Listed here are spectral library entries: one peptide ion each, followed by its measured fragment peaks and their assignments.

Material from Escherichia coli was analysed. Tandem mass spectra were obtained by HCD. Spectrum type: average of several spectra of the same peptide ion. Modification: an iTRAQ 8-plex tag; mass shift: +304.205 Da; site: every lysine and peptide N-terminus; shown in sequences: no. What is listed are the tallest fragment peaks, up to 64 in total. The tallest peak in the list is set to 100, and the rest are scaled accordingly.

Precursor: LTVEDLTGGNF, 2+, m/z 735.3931
  632.392,100
  998.620,82
  418.295,68 = b(1)
  244.094,44
  828.513,43
  229.119,42
  404.280,42
  863.485,37
  227.067,37
  201.125,36
  201.184,36
  305.211,34 = cleaved tag
  219.194,33
  519.344,32 = b(2)
  618.414,30 = b(3)
  133.061,29
  451.317,28
  166.102,27
  975.570,24 = b(6)
  145.101,23
  110.072,23
  159.077,22
  143.101,22
  102.056,22 = imm(E)
  365.226,22
  747.458,21 = b(4)
  163.099,21
  136.077,21
  147.109,20
  501.332,19 = b(2)-H2O
  163.112,19
  139.087,19
  166.087,17 = y(1)
  259.094,16
  149.117,16
  263.104,16 = y(2)-NH3
  1111.706,15
  205.191,15
  280.130,15 = y(2)
  172.073,14
  197.129,14
  171.114,14
  203.185,14
  229.094,13
  141.094,13
  246.077,13
  230.078,13
  159.092,13
  475.313,12
  223.202,12
  141.103,12
  274.120,12
  221.195,12
  600.403,12 = b(3)-H2O
  332.041,12
  169.135,11
  104.053,11
  161.111,11
  175.120,11
  323.221,11
  103.055,11
  245.075,11
  127.051,11
  145.110,10
Posterior probability: 0.99

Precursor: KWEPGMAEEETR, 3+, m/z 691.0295
  201.184,100
  1019.454,98 = y(9)
  369.260,83 = b(1)^2+
  219.195,71
  276.168,65 = y(2)
  526.822,56 = b(3)^2+
  175.120,46 = y(1)
  145.101,38
  163.112,37
  166.103,33
  305.211,32 = cleaved tag
  462.300,32 = b(2)^2+
  143.101,31
  205.192,30
  147.109,29
  323.222,26
  203.185,26
  448.303,23
  512.824,23
  451.318,23
  155.083,23
  1334.574,22 = y(11)
  110.072,21
  223.202,20
  163.099,20
  139.088,20
  165.119,19
  130.066,18
  922.398,18 = y(8)
  141.103,17
  159.092,17 = imm(W)
  149.118,17
  141.094,16
  157.098,16
  405.212,15 = y(3)
  221.196,15
  145.111,15
  734.328,15 = y(6)
  161.112,15
  158.093,15 = y(1)-NH3
  534.254,14 = y(4)
  1148.498,13 = y(10)
  883.943,13
  286.124,11 = PGM internal
  102.056,11 = imm(E)
  748.432,11
  159.105,10
  955.993,10
  519.330,10
  259.094,10
  705.401,10
  737.512,9 = b(1)
  321.158,9
  508.342,9
  255.100,9
  162.096,9
  865.376,9 = y(7)
  834.452,8
  259.140,8 = y(2)-NH3
  603.860,8 = b(5)^2+
  1130.487,8 = y(10)-H2O
  1052.632,8 = b(3)
  1002.432,8 = y(9)-NH3
  548.376,8
Posterior probability: 0.99